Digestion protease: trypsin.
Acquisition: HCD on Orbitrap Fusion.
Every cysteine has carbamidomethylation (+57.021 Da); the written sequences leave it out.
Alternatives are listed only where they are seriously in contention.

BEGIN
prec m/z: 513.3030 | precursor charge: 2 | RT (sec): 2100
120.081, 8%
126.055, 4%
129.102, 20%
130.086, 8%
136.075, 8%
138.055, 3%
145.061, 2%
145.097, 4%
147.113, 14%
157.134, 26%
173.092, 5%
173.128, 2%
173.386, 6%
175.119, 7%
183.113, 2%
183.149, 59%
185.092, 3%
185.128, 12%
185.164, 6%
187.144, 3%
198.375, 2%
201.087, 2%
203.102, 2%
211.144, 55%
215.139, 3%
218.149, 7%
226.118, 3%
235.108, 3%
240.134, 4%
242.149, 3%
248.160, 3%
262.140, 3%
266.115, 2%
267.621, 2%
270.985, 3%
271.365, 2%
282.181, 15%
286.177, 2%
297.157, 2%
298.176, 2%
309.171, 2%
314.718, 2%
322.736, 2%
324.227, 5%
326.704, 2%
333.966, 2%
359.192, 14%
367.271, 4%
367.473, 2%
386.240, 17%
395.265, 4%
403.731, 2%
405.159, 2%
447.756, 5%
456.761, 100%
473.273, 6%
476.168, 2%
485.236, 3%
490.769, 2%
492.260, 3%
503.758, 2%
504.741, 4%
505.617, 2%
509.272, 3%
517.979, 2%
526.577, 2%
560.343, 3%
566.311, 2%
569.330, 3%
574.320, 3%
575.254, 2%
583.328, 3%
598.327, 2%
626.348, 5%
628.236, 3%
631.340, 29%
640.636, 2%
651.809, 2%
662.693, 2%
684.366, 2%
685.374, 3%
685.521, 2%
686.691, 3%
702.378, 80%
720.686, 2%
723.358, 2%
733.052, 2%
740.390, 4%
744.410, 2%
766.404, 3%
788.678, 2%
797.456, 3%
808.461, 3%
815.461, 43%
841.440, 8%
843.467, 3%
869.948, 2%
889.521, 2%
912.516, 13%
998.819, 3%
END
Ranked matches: {"IPLAGTSPAAK": 0.99}
Mods: none
Molecular formula: C46H80N12O14
Theoretical neutral mass: 1024.5917 Da
Precursor error: -0.2 ppm
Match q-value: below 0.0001
Stretches of unproven order: P8-A9
Identified fragments:
m/z 456.761: y10++
m/z 702.378: y8+
m/z 183.149: a2+
m/z 211.144: b2+
m/z 815.461: y9+
m/z 631.340: y7+
m/z 157.134: internal-LA-CO
m/z 129.102: y1-H2O+
m/z 386.240: y4+
m/z 282.181: internal-PLA
m/z 147.113: y1+
m/z 912.516: y10+
m/z 185.128: internal-LA
m/z 130.086: y1-NH3+
m/z 218.149: y2+
m/z 473.273: y5+
m/z 324.227: b3+
m/z 447.756: y10-H2O++
m/z 395.265: b4+
m/z 240.134: internal-PAA
m/z 367.271: a4+
m/z 797.456: y9-H2O+
m/z 574.320: y6+
m/z 185.092: internal-SP
m/z 808.461: b9+
m/z 242.149: internal-LAG
m/z 684.366: y8-H2O+